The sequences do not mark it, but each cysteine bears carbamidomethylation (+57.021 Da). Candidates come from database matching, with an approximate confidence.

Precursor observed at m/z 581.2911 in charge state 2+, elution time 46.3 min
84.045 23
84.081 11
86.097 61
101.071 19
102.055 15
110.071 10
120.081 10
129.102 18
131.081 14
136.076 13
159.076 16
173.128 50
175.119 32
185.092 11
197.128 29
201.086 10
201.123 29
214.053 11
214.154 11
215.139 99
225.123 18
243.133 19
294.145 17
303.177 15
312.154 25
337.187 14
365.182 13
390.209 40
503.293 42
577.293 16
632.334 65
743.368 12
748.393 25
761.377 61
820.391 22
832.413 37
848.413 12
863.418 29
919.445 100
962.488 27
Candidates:
1. ELSAEELSQR: near certain
Molecular formula: C47H80N14O20
Calculated monoisotopic mass: 1160.5673 Da
Error: +0.3 ppm
Intensity explained: 73%
Backbone bonds with an ion: 8 of 9
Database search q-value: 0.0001
Protein: Eukaryotic translation initiation factor 4 gamma 3 (Eif4g3, Q80XI3)
Observed mass: 1160.568 Da
Order taken from the database: E1-L2
Assignments:
84.045 23 E-H2O immonium
84.081 11 ?
86.097 61 L/I immonium
101.071 19 Q immonium
102.055 15 a1
110.071 10 ?
120.081 10 ?
129.102 18 ?
131.081 14 int(SA-CO)
136.076 13 ?
159.076 16 int(SA)
173.128 50 int(LS-CO)
175.119 32 y1
185.092 11 ?
197.128 29 ?
201.086 10 int(AE)
201.123 29 int(LS)
214.053 11 ?
214.154 11 ?
215.139 99 a2
225.123 18 b2-H2O
243.133 19 b2
294.145 17 ?
303.177 15 y2
312.154 25 b3-H2O
337.187 14 ?
365.182 13 ?
390.209 40 y3
503.293 42 y4
577.293 16 ?
632.334 65 y5
743.368 12 y6-H2O
748.393 25 ?
761.377 61 y6
820.391 22 ?
832.413 37 y7
848.413 12 ?
863.418 29 ?
919.445 100 y8
962.488 27 ?

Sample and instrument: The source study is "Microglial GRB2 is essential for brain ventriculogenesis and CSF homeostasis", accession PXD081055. Taxon: Mus musculus. Sample details: material: whole brain; genotype: microglia-specific Grb2 knockout (Cx3cr1-Cre Grb2 fl/fl); health: hydrocephalus. The digestion used trypsin. Instrument = Q Exactive Plus; fragmentation = HCD.